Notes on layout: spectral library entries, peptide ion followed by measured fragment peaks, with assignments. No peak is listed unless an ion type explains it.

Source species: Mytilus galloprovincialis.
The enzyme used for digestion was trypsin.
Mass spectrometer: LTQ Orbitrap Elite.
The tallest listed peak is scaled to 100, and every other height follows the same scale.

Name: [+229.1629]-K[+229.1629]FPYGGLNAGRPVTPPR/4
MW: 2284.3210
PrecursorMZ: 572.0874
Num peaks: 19
112.09 11 immonium R-NH3
120.08 14 immonium F
136.08 10 immonium Y
175.12 24 y1
230.17 54 cleaved tag
255.14 14 y2-NH3
298.17 5 int(PVT)
352.20 32 y3-NH3
369.22 26 y3
470.27 18 y4
569.34 11 y5
587.43 9 b1
666.39 100 y6
862.49 17 y8-NH3
933.52 14 y9-NH3
1108.66 14 b6
1217.67 7 y12-NH3
1274.69 5 y13-NH3
1551.83 18 y15
Posterior probability: 0.99

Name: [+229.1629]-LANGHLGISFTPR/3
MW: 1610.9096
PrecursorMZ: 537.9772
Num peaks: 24
110.07 100 immonium H
112.09 2 immonium R-NH3
120.08 9 immonium F
158.09 2 y1-NH3
175.12 12 y1
230.17 28 cleaved tag
235.11 3 int(SF)
255.15 19 y2-NH3
258.14 2 int(GIS)
272.17 5 y2
315.26 9 a1
343.25 10 b1
356.19 4 y3-NH3
414.29 15 b2
500.34 3 a3
528.33 36 b3
557.36 14 a4
585.36 90 b4
607.32 20 y5
694.42 6 a5
720.40 9 y6
722.41 10 b5
777.42 58 y7
890.51 31 y8
Posterior probability: 0.99

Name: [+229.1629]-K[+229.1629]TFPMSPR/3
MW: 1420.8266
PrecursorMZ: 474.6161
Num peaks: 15
120.08 24 immonium F
158.09 12 y1-NH3
175.12 40 y1
230.17 100 cleaved tag
255.14 53 y2-NH3
272.17 21 y2
342.18 20 y3-NH3
359.20 10 y3
490.25 13 y4
570.27 8 y5-NH3
587.30 80 y5
587.43 6 b1
734.36 29 y6
835.41 49 y7
835.54 11 b3
Posterior probability: 0.99